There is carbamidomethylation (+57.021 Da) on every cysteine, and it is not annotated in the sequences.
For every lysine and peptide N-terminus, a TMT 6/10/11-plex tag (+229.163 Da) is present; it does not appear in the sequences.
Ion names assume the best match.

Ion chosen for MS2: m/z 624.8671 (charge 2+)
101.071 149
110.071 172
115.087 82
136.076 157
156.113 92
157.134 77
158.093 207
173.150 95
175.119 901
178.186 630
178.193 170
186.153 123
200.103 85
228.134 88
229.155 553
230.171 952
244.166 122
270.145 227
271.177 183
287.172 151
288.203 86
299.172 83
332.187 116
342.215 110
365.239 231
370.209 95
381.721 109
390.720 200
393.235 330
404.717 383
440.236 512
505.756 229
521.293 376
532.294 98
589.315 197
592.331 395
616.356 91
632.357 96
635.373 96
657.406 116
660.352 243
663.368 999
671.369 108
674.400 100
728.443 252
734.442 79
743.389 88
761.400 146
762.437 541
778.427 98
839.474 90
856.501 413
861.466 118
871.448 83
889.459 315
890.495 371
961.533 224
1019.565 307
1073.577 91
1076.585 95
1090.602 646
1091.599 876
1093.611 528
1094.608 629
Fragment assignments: 175.119 -> y1 +R; 288.203 -> y2 +L; 657.406 -> y6; 728.443 -> y7 +A; 856.501 -> y8 +Q; 393.235 -> b1 +Y; 521.293 -> b2 +Q; 592.331 -> b3 +A; 663.368 -> b4 +A; 762.437 -> b5 +V; 890.495 -> b6 +Q; 961.533 -> b7 +A; 158.093 -> y1-NH3; 271.177 -> y2-NH3; 342.215 -> y3-NH3; 839.474 -> y8-NH3; 365.239 -> a1; 635.373 -> a4; 734.442 -> a5; 616.356 -> precursor-NH3^2; 299.172 -> AVQ internal; 370.209 -> QAAV internal; 101.071 -> immonium Q; 136.076 -> immonium Y; 230.171 -> cleaved tag
Candidate peptides:
* YQAAVQALR, almost certain, 99%
Modified residues: only the fixed ones; Molecular formula: C53[13C]4H94N15[15N]O15; Mass error: +0.6 ppm; Protein's organism: Homo sapiens

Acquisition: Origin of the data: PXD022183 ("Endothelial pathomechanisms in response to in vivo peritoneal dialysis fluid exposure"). In terms of species, the sample is from Homo sapiens. The study examines how exposure to conventional glucose-based peritoneal dialysis fluid changes the proteome of peritoneal vascular endothelium. Omental arterioles were micro-dissected from biopsies of children on peritoneal dialysis and of age-matched controls with normal renal function, then compared by TMT multiplexed proteomics; a parallel in vitro endothelial cell model tested dialysis fluid with and without alanyl-glutamine. Proteolysis was carried out with trypsin. Instrument used: Q Exactive. Fragmentation used: HCD.